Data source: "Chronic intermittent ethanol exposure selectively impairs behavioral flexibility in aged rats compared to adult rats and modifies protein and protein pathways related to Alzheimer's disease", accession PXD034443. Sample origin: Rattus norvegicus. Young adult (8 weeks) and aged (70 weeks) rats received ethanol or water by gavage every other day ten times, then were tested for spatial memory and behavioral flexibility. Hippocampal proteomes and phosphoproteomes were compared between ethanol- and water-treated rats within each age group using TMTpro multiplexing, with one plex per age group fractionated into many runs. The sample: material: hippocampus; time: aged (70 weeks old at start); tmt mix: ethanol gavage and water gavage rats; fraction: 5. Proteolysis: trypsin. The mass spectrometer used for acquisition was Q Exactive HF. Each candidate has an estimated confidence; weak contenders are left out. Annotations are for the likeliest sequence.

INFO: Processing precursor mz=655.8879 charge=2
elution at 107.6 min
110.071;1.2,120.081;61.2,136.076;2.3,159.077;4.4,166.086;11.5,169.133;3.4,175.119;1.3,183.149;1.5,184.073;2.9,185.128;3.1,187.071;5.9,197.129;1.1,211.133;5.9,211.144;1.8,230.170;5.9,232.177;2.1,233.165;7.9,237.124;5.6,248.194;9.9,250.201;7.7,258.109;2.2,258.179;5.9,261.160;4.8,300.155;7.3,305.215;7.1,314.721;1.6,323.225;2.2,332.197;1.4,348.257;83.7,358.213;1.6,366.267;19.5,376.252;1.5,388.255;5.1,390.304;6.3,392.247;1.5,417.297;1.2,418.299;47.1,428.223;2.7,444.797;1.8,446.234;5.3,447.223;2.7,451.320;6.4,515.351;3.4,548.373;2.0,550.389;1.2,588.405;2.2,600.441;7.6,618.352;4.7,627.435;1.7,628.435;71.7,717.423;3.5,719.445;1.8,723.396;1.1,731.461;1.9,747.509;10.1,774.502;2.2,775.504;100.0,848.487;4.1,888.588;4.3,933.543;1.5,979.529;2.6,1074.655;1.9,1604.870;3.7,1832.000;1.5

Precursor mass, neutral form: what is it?
(m/z − 1.00728) × 2 = 1309.761 Da.

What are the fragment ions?
imm(F)	120.081
int. AD-CO	159.077
y1	166.086
int. PI-CO	183.149
int. IA	185.128
int. AD	187.071
int. PI	211.144
int. IF-CO	233.165
y2	237.124
int. ADA	258.109
int. IF	261.160
int. IAD	300.155
whole tag	305.215
int. FIA	332.197
int. PIF	358.213
a1	390.304
b1	418.299
int. FIAD	447.223
b2	515.351
a3	600.441
b3	628.435
a4	747.509
b4	775.504
b5	888.588
b7	1074.655

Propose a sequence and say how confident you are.
(+304.21)-LPIFIADAF [99%]

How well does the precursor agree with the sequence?
The calculated m/z comes out at 655.8876, for an error of +0.4 ppm.

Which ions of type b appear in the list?
b1, b2, b3, b4, b5 and b7.

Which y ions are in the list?
y1 and y2.

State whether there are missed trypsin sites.
Zero missed sites.